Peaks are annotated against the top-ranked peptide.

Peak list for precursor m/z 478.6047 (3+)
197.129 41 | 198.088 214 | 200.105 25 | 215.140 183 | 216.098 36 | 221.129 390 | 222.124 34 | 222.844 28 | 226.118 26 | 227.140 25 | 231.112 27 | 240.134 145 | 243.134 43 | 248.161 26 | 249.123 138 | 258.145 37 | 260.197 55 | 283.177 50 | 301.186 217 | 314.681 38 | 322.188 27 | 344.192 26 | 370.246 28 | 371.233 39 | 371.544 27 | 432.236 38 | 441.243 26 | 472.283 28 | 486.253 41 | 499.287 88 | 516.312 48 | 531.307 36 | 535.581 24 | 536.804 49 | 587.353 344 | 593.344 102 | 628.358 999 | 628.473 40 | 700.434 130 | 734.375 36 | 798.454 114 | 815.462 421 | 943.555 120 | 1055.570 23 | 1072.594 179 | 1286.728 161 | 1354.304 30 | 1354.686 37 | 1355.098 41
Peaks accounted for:
mz,ion
260.197,y(2)
516.312,y(4)
587.353,y(5)
700.434,y(6)
815.462,y(7)
943.555,y(8)
472.283,y(8)^2
1072.594,y(9)
536.804,y(9)^2
593.344,y(10)^2
1286.728,y(11)
249.123,b(2)
734.375,b(6)
370.246,y(3)-H2O
371.233,y(3)-NH3
499.287,y(4)-NH3
1055.570,y(9)-NH3
231.112,b(2)-H2O
344.192,b(3)-H2O
221.129,a(2)
197.129,int(TI-H2O)
215.140,int(TI)
240.134,int(EK-H2O)
243.134,int(IE)
258.145,int(EK)
441.243,int(IAQQ)
486.253,int(IEKD)
Candidate: FTIEKDIAQQIK
Match probability: 99%
Elemental formula: C65H108N16O20
Monoisotopic mass: 1432.7926 Da
Mass error: -0.2 ppm
Backbone bonds with an ion: 9 of 11
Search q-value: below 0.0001
From protein: Dynein light chain (BJF96_g4339, A0A444S9R7)
Location: 81-92
Measured neutral mass: 1432.792 Da
Order not fixed by the main ion series: I11-K12

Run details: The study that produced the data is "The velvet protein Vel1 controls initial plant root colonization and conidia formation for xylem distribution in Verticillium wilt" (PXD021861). Sample species: Verticillium dahliae JR2. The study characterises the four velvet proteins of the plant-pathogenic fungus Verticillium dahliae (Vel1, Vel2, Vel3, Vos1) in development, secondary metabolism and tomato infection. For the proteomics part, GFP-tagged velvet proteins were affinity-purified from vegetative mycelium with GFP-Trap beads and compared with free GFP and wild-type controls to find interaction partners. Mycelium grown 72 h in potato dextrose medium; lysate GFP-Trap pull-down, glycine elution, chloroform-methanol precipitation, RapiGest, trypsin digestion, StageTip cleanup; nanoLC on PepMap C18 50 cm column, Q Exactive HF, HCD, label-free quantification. Conditions of this sample: strain: JR2; material: mycelium; medium: potato dextrose medium; time: 72 h growth; extract: GFP-Trap affinity pull-down. The peptides result from digestion with trypsin. The peptides were measured on Q Exactive HF. These are deconvoluted peaks, so an ion of higher charge, the precursor included, can appear at its 1+ m/z.